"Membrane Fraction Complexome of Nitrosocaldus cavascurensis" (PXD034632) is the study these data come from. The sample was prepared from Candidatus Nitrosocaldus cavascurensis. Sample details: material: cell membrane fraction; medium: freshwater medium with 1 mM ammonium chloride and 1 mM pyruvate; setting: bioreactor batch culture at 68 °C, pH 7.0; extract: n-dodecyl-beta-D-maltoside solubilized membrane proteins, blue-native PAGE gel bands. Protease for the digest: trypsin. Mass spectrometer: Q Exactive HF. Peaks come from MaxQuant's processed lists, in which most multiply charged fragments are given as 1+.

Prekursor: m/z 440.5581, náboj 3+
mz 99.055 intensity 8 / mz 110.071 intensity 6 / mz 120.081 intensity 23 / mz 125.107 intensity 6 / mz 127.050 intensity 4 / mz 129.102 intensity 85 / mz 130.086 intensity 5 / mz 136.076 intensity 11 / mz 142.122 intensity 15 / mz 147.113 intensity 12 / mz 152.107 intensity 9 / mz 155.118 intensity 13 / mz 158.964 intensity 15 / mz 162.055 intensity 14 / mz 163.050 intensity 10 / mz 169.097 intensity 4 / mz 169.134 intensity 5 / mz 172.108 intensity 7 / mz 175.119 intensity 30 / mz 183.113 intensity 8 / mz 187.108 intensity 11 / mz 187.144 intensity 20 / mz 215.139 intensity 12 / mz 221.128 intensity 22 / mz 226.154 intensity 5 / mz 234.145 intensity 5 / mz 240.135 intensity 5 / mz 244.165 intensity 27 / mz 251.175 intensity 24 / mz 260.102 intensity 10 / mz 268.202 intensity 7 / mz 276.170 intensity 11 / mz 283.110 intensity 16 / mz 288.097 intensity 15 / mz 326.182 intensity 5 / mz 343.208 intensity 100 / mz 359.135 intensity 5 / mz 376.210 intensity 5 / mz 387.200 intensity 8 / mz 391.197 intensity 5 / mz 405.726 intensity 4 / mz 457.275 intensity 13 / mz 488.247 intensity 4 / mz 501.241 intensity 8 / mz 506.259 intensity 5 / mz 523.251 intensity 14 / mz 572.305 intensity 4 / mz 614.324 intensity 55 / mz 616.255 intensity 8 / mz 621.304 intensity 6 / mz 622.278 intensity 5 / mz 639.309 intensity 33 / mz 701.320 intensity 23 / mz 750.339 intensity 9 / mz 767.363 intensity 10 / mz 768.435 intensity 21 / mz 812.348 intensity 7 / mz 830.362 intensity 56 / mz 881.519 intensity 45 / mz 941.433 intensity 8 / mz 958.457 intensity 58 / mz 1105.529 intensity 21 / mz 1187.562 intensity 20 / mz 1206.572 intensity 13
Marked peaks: 175.119 is y1 +R, 343.208 is y3 +PA, 172.108 is y3 2+, 701.320 is y6 +NT[Formyl]D, 830.362 is y7 +E, 958.457 is y8 +K, 1105.529 is y9 +F, 1206.572 is y10 +T, 215.139 is b2 +LT, 326.182 is y3-NH3, 812.348 is y7-H2O, 941.433 is y8-NH3, 187.144 is a2, 506.259 is int(TFKE), 120.081 is imm F
Proposed peptides:
  LTFKENT[Formyl]DPAR (85%)
  other (15%)
Formula: C57H90N16O20
Theoretical neutral mass: 1318.6517 Da
Precursor mass error: +0.6 ppm
Cleavages seen: 7 of 10
Protein match: Putative Surface associated S-layer protein (NCAV_0187, A0A2K5AP30)
Residues: 390-400
Species: Candidatus Nitrosocaldus
Measured neutral mass: 1318.652 Da